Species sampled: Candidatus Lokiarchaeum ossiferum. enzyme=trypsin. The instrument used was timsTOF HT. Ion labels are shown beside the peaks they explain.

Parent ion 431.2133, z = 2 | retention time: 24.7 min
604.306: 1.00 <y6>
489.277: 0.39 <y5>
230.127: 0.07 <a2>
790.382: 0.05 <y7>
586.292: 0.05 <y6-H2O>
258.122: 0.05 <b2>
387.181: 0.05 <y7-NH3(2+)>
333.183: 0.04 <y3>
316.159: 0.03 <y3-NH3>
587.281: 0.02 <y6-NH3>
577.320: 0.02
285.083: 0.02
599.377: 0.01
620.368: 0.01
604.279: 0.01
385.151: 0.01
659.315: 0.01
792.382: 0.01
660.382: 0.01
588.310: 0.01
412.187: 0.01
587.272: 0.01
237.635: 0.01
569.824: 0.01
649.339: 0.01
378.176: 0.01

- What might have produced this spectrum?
  AWDGVSAR [very high, 98%]

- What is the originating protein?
  Uncharacterized protein (NEF87_004536, A0ABY6HXJ6), residues 82 to 89.

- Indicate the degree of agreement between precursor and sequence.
  Calculation gives m/z 431.2143, hence an error of -2.3 ppm.

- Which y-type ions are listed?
  y3, y5, y6 and y7.